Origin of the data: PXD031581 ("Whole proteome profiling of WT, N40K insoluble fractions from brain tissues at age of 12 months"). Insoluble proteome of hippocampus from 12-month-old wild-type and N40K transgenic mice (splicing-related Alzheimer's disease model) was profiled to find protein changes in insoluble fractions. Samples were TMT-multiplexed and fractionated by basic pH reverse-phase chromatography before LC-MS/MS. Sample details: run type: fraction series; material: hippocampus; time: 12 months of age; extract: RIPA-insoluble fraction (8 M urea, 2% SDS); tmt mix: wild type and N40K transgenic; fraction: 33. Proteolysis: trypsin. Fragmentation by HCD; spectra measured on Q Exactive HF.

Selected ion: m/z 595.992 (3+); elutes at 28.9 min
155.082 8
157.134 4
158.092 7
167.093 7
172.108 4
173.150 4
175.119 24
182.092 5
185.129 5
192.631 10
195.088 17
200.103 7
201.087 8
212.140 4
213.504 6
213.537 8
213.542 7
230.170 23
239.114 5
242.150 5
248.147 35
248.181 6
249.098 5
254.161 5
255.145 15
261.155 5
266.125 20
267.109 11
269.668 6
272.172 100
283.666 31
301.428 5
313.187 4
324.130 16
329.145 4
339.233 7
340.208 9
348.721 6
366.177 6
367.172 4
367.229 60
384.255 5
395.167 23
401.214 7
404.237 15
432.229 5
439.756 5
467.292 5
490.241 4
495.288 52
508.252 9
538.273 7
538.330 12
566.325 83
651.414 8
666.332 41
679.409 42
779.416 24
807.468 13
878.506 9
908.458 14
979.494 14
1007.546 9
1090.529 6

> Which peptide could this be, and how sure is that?
[+229.1629]-HQALQAEIAGHEPR (0.99)

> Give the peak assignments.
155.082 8 ?
157.134 4 AL-28 internal
158.092 7 y(1)-17
167.093 7 GH-28 internal
172.108 4 QA-28 internal
173.150 4 ?
175.119 24 y(1)
182.092 5 ?
185.129 5 AL internal
192.631 10 ?
195.088 17 GH internal
200.103 7 QA internal
201.087 8 AE internal
212.140 4 ?
213.504 6 ?
213.537 8 ?
213.542 7 ?
230.170 23 cleaved tag
239.114 5 HE-28 internal
242.150 5 LQ internal
248.147 35 b(2)^2+
248.181 6 ?
249.098 5 HE-18 internal
254.161 5 y(2)-18
255.145 15 y(2)-17
261.155 5 ?
266.125 20 AGH internal
267.109 11 HE internal
269.668 6 ?
272.172 100 y(2)
283.666 31 b(3)^2+
301.428 5 ?
313.187 4 QAL internal
324.130 16 GHE internal
329.145 4 QAE internal
339.233 7 a(1)
340.208 9 b(4)^2+
348.721 6 ?
366.177 6 ?
367.172 4 ?
367.229 60 b(1)
384.255 5 ?
395.167 23 AGHE internal
401.214 7 y(3)
404.237 15 b(5)^2+
432.229 5 ?
439.756 5 b(6)^2+
467.292 5 a(2)
490.241 4 ?
495.288 52 b(2)
508.252 9 ?
538.273 7 y(4)
538.330 12 a(3)
566.325 83 b(3)
651.414 8 a(4)
666.332 41 y(6)
679.409 42 b(4)
779.416 24 y(7)
807.468 13 b(5)
878.506 9 b(6)
908.458 14 y(8)
979.494 14 y(9)
1007.546 9 b(7)
1090.529 6 y(10)-17

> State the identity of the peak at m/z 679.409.
Assignment for m/z 679.409: b(4), i.e. the first 4 residues (HQAL), charge 1+.

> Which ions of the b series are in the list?
b1, b2, b3, b4, b5, b6 and b7.